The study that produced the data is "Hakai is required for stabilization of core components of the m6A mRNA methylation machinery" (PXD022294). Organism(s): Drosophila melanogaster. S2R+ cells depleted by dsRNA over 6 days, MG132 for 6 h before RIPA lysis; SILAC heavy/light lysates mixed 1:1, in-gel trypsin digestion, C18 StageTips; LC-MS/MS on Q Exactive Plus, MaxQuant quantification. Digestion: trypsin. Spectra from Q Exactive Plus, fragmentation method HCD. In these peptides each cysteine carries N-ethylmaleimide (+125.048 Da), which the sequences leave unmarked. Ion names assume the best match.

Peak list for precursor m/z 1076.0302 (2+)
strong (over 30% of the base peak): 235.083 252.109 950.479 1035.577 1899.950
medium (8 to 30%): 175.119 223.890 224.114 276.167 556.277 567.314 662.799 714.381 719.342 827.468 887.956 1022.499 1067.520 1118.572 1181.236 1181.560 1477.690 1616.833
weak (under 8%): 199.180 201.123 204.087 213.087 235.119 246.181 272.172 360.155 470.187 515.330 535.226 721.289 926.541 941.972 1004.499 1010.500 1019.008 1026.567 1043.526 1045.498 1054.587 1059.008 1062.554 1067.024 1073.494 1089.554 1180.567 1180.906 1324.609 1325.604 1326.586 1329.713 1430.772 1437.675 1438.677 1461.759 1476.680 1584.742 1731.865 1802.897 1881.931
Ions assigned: 224.11 [a2], 235.08 [b2-NH3], 235.12 [int HP], 246.18 [y2], 252.11 [b2], 470.19 [int PADGE], 535.23 [b5], 567.31 [y5], 662.80 [b12^2], 714.38 [y6], 719.34 [b13^2], 721.29 [b7], 827.47 [y7], 926.54 [y8], 941.97 [y17-NH3^2], 950.48 [y17^2], 1010.50 [y18-NH3^2], 1019.01 [y18^2], 1054.59 [y9], 1067.02 [prec-H2O^2], 1067.52 [prec-NH3^2], 1329.71 [y11], 1430.77 [y12], 1437.68 [b13], 1438.68 [b13 M+1], 1584.74 [b14], 1616.83 [y14], 1731.87 [y15], 1802.90 [y16], 1881.93 [y17-H2O], 1899.95 [y17]
Hits: {"NHPADGETFQQVLFSSFVK": "99%"}
Molecular formula: C98H143N25O30
Theoretical neutral mass: 2150.0433 Da
Mass error: +1.2 ppm
Backbone bonds with an ion: 13 of 18
Taxon: Drosophila melanogaster
Observed mass: 2150.046 Da
Stretches of unproven order: G6-E7, F9-Q10, S15-F17, V18-K19